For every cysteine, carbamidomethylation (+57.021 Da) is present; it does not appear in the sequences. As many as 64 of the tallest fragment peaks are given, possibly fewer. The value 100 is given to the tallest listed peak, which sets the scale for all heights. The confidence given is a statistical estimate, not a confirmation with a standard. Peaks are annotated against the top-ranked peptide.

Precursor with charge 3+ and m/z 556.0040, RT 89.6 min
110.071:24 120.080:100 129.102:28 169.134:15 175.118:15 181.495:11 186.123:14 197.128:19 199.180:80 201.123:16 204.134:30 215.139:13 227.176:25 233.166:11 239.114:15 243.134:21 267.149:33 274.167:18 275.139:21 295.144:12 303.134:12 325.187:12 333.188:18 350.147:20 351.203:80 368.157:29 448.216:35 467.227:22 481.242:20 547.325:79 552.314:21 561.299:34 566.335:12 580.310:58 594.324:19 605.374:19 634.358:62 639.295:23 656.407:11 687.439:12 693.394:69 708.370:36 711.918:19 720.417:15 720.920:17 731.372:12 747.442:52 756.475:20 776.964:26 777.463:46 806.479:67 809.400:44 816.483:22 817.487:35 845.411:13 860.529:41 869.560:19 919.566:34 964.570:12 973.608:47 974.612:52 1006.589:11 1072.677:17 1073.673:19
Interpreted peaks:
mz,ion
204.134,y(2) +GK
351.203,y(3) +F
547.325,y(5) +PV
274.167,y(5) 2+
634.358,y(6) +S
747.442,y(7) +L
860.529,y(8) +L
973.608,y(9) +L
1072.677,y(10) +V
605.374,y(11) 2+ +H
720.417,y(13) 2+ +ET
776.964,y(14) 2+ +L
227.176,b(2) +IL
594.324,b(5) +ETH
693.394,b(6) +V
806.479,b(7) +L
919.566,b(8) +L
129.102,y(1)-H2O
186.123,y(2)-H2O
199.180,a(2)
566.335,a(5)
169.134,internal PV-CO
197.128,internal PV
201.123,internal LS
215.139,internal LE-CO
239.114,internal TH
243.134,internal LE
350.147,internal ETH-H2O
368.157,internal ETH
467.227,internal ETHV
481.242,internal LETH
110.071,imm(H)
120.080,imm(F)
720.920,y(13) 2+ iso1
777.463,y(14) 2+ iso1
974.612,y(9) iso1
1073.673,y(10) iso1
Suggested sequence: ILETHVLLLSPVFGK - high
PTMs: none | Chemical formula: C80H132N18O20 | Calculated monoisotopic mass: 1664.9865 Da | Explained intensity: 69% | Backbone bonds with an ion: 11 of 14 | From protein: EF hand domain-containing protein (TGME49_216620, A0A125YJZ8) | Location: 2590-2604 | Protein's organism: Toxoplasma gondii | Measured neutral mass: 1664.990 Da | Order not shown by the fragments: E3-T4, P11-V12, G14-K15
Probable co-eluting peptide: DLKPENFLFLDSAR [z=3] - y(1) 175.118, y(3) 333.188, y(4) 448.216, y(5) 561.299, y(6) 708.370

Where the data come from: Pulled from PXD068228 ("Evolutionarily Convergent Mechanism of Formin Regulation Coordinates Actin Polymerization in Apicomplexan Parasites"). Origin (species): Toxoplasma gondii ME49. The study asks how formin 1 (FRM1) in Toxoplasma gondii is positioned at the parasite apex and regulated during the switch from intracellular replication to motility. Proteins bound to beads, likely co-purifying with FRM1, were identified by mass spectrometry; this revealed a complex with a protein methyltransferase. Sample details: strain: ME49; extract: in-gel tryptic digest. Peptides were produced with trypsin as the protease. Mass spectrometer: Orbitrap Eclipse.